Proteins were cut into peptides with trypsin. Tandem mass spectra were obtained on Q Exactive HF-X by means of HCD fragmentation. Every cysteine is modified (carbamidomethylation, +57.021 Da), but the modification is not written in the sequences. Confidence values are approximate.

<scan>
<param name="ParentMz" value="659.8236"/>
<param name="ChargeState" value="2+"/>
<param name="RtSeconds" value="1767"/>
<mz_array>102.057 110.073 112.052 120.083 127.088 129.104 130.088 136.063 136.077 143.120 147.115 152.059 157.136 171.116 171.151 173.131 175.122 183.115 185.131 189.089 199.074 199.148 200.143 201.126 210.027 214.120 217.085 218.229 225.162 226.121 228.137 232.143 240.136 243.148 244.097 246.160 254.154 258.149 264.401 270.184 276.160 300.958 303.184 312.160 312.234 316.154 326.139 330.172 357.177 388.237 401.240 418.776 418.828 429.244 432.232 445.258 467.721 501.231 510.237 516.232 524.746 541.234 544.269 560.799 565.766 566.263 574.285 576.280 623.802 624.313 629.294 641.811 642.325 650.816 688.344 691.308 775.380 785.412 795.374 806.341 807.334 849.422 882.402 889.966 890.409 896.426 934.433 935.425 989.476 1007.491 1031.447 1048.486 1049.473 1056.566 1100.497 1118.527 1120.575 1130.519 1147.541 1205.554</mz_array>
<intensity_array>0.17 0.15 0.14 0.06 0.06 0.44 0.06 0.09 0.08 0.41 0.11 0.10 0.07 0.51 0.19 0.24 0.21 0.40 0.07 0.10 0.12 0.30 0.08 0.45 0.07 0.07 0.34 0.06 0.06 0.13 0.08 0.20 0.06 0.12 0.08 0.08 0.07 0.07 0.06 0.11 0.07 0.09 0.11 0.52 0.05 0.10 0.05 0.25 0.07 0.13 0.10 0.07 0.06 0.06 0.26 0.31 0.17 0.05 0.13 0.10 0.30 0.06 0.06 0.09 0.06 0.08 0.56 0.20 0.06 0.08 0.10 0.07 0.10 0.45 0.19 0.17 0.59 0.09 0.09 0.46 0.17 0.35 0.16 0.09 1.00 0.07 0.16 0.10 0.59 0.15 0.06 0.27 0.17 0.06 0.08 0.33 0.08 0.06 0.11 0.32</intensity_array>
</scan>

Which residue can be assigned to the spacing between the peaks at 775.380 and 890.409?
The spacing of 115.029 matches aspartate (D), whose residue mass is 115.027.

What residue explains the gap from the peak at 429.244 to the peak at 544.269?
Difference 115.025, in line with aspartate (D) (residue mass 115.027).

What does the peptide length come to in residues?
The peptide has 13 residues.

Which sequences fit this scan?
ISEVDSNEGGVGR
Estimated confidence: 99%

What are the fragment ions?
102.057 (imm E), 173.131 (a2), 175.122 (y1), 183.115 (b2-H2O), 201.126 (b2), 214.120 (int GGV), 232.143 (y2), 244.097 (int EGG), 312.160 (b3-H2O), 316.154 (int SEV), 330.172 (b3), 388.237 (y4), 429.244 (b4), 445.258 (y5), 544.269 (b5), 650.816 (precursor-H2O++), 688.344 (y7), 775.380 (y8), 890.409 (y9), 989.476 (y10), 1118.527 (y11), 1205.554 (y12)

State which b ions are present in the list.
b2, b3, b4 and b5.

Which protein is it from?
Cof-type HAD-IIB family hydrolase (BTBSAS_90003, A0A1D2LPH8, Brochothrix thermosphacta), residues 257 to 269.